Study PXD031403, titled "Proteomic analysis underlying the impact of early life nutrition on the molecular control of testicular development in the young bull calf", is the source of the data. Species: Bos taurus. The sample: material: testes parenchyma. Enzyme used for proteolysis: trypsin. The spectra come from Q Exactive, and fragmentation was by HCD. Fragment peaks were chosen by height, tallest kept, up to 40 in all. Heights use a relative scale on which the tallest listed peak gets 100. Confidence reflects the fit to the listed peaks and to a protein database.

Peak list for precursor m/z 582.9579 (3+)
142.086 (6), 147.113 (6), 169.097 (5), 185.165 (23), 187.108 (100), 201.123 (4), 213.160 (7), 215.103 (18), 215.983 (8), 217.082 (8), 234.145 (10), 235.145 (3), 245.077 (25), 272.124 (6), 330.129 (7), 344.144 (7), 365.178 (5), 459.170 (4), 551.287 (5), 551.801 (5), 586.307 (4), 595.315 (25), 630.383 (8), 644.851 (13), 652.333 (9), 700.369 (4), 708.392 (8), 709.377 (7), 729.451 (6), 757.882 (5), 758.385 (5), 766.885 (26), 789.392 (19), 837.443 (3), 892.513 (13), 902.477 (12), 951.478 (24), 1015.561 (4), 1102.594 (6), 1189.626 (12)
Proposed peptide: DVDEVSSLLHTSVMSK
Match probability: 99%
Chemical formula: C73H123N19O28S
Calculated mass: 1745.8506 Da
Intensity explained: 74%
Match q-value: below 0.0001
Protein match: T-complex protein 1 subunit theta (CCT8, Q3ZCI9)
Protein positions: 156-171
Taxon: Bos taurus
Residues the ladder does not order: D1-V2, S12-M14
Annotated peaks: 147.113 [y1]; 187.108 [a2]; 201.123 [int SL]; 215.103 [b2]; 217.082 [int DE-CO]; 234.145 [y2]; 245.077 [int DE]; 330.129 [b3]; 344.144 [int VDE]; 459.170 [b4]; 551.287 [y5]; 551.801 [y10²⁺]; 586.307 [y11-H2O²⁺]; 595.315 [y11²⁺]; 644.851 [y12²⁺]; 652.333 [y6]; 700.369 [y13-H2O²⁺]; 709.377 [y13²⁺]; 757.882 [y14-H2O²⁺]; 758.385 [y14-H2O²⁺+i]; 766.885 [y14²⁺]; 789.392 [y7]; 902.477 [y8]; 1015.561 [y9]; 1102.594 [y10]; 1189.626 [y11]